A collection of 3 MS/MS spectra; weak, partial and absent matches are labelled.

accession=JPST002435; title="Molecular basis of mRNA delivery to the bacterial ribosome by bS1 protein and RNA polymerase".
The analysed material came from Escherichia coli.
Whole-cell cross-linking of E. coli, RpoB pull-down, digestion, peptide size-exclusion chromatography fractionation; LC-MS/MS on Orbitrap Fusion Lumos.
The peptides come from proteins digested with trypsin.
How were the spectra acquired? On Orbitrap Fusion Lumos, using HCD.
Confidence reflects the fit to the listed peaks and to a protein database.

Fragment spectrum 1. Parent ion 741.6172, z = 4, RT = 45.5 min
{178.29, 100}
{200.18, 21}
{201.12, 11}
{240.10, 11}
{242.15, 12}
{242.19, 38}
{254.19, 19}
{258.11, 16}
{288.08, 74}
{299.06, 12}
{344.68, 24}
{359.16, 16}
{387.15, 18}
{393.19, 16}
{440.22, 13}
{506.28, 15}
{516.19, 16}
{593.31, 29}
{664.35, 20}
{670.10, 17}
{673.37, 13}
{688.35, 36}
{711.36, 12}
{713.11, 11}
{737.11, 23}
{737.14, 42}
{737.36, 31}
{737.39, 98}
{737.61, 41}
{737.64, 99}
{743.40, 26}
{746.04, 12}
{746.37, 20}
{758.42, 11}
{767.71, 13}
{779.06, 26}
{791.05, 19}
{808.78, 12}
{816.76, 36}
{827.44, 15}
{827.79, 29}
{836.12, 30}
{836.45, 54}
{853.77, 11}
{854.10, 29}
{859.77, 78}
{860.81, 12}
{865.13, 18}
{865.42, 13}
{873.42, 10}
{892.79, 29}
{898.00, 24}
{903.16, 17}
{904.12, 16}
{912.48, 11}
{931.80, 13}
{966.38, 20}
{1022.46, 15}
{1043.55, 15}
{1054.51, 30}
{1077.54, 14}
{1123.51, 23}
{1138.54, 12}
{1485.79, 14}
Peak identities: 393.19 y3, 506.28 y4, 593.31 y5, 664.35 y6, 1022.46 y9, 1123.51 y10, 873.42 y15^2, 1054.51 y18^2, 746.04 y19^3, 779.06 y20^3, 816.76 y21^3, 859.77 y22^3, 892.79 y23^3, 288.08 b3, 387.15 b4, 516.19 b5, 791.05 b21^3, 359.16 a4, 737.11 parent-H2O^4, 737.36 parent-NH3^4, 737.61 parent-NH3^4+i, 746.37 y19^3+i
Proposed peptides:
1. DGDVEIVKPQHVIC(+57.02)HLTDENASISMR - near certain
Chemical formula: C124H203N37O43S2
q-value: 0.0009
Specificity: one end was not made by the enzyme

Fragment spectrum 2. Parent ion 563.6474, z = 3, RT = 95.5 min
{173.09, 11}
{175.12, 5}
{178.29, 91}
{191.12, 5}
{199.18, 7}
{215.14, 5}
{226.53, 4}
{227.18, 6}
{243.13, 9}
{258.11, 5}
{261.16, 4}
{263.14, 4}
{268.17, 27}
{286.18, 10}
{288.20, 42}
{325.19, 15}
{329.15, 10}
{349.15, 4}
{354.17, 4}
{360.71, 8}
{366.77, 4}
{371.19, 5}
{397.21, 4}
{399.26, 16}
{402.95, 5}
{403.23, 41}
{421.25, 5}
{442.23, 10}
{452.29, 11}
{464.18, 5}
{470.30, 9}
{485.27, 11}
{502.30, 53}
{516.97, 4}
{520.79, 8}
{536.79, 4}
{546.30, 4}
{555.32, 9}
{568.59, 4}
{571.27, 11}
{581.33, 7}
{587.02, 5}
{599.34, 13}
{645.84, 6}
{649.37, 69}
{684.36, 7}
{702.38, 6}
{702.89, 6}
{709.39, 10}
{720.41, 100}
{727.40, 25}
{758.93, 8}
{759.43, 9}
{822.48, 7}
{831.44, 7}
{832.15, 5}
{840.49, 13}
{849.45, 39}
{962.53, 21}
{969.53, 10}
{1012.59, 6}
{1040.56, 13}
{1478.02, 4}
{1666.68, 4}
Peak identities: 175.12 y1, 288.20 y2, 403.23 y3, 502.30 y4, 649.37 y5, 325.19 y5^2, 720.41 y6, 360.71 y6^2, 849.45 y7, 962.53 y8, 645.84 y11^2, 702.38 y12^2, 758.93 y13^2, 173.09 b2, 286.18 b3, 399.26 b4, 470.30 b5, 599.34 b6, 727.40 b7, 840.49 b8, 969.53 b9, 1040.56 b10, 485.27 y4-NH3, 831.44 y7-H2O, 536.79 y9-H2O^2, 268.17 b3-H2O, 452.29 b5-H2O, 581.33 b6-H2O, 709.39 b7-H2O, 822.48 b8-H2O, 199.18 internal IL-CO, 215.14 internal TI, 227.18 internal IL, 243.13 internal LE, 258.11 internal EQ, 329.15 internal AEQ, 371.19 internal EQL, 442.23 internal LAEQ, 702.89 y12^2+i, 759.43 y13^2+i
Proposed peptides:
1. ATILAEQLEAFVDLR - near certain
Chemical formula: C76H125N19O24
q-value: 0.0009
Specificity: one end was not made by the enzyme

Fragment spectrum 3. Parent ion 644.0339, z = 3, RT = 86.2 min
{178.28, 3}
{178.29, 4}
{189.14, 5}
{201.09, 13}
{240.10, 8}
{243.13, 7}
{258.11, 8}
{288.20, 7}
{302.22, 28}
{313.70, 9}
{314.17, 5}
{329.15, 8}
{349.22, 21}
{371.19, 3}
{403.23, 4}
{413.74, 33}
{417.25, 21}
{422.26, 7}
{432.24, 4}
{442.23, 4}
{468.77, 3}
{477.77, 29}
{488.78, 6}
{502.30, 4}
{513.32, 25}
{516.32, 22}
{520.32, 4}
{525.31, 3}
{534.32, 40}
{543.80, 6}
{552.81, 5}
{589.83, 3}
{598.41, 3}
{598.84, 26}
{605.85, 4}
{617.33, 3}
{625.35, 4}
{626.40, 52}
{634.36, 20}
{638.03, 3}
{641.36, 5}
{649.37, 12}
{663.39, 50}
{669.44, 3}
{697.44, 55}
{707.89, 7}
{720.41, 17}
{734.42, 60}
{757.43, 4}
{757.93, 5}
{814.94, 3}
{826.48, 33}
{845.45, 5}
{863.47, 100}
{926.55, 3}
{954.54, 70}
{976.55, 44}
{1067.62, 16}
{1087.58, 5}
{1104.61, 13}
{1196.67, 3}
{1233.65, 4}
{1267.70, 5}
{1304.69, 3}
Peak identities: 189.14 y1, 302.22 y2, 417.25 y3, 516.32 y4, 663.39 y5, 734.42 y6, 863.47 y7, 432.24 y7^2, 976.55 y8, 488.78 y8^2, 1104.61 y9, 552.81 y9^2, 1233.65 y10, 617.33 y10^2, 1304.69 y11, 513.32 b5, 626.40 b6, 313.70 b6^2, 697.44 b7, 349.22 b7^2, 826.48 b8, 413.74 b8^2, 954.54 b9, 477.77 b9^2, 1067.62 b10, 534.32 b10^2, 1196.67 b11, 598.84 b11^2, 1267.70 b12, 634.36 b12^2, 707.89 b13^2, 757.43 b14^2, 814.94 b15^2, 845.45 y7-H2O, 1087.58 y9-NH3, 543.80 y9-H2O^2, 468.77 b9-H2O^2, 525.31 b10-H2O^2, 589.83 b11-H2O^2, 625.35 b12-H2O^2, 598.41 a6, 669.44 a7, 926.55 a9, 638.03 parent-H2O^3, 201.09 internal AE, 240.10 internal EQ-H2O, 243.13 internal LE, 258.11 internal EQ, 314.17 internal LAE, 329.15 internal AEQ, 371.19 internal EQL, 442.23 internal LAEQ, 757.93 b14^2+i
Proposed peptides:
1. RAATILAEQLEAFVDLR(+14.02) - likely
2. RAATILAEQLEAFVD(+14.02)LR - long shot